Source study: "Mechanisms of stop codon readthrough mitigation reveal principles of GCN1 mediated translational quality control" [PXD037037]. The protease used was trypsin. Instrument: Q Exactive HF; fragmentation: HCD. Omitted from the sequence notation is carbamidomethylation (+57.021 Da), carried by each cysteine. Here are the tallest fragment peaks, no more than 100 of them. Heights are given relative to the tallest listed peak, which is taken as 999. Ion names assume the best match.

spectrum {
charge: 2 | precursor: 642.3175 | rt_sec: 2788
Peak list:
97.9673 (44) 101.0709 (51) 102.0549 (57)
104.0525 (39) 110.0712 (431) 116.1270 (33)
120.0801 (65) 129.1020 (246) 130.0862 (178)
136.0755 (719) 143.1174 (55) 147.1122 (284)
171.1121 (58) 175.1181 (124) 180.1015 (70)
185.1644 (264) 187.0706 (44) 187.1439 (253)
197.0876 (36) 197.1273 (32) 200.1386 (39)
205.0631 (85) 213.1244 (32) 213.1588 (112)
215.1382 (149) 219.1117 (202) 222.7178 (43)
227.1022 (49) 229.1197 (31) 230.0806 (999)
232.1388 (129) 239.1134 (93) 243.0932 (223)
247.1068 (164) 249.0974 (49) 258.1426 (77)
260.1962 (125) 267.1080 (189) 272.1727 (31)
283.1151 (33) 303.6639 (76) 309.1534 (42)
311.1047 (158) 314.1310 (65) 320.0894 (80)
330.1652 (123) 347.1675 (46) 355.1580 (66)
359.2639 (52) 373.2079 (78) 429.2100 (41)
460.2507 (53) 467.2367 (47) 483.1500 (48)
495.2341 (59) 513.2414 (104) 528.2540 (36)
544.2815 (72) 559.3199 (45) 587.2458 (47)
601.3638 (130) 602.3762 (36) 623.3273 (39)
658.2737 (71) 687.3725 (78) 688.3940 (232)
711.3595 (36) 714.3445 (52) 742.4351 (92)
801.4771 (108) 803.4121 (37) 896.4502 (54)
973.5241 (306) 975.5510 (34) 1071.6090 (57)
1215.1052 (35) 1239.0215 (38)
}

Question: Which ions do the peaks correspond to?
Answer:
136.0755: imm(Y)
973.5241: y10
147.1122: y1
129.1020: y1-H2O
688.3940: y7
130.0862: y1-NH3
247.1068: b2-CH4SO
311.1047: b2
601.3638: y6
260.1962: y2
801.4771: y8
320.0894: internal M(ox)GD
258.1426: internal LSG
359.2639: y3
101.0709: imm(Q)
483.1500: b4
104.0525: imm(M)

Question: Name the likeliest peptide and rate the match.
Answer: YM(ox)GDLSGGQVLK (prob. 99%)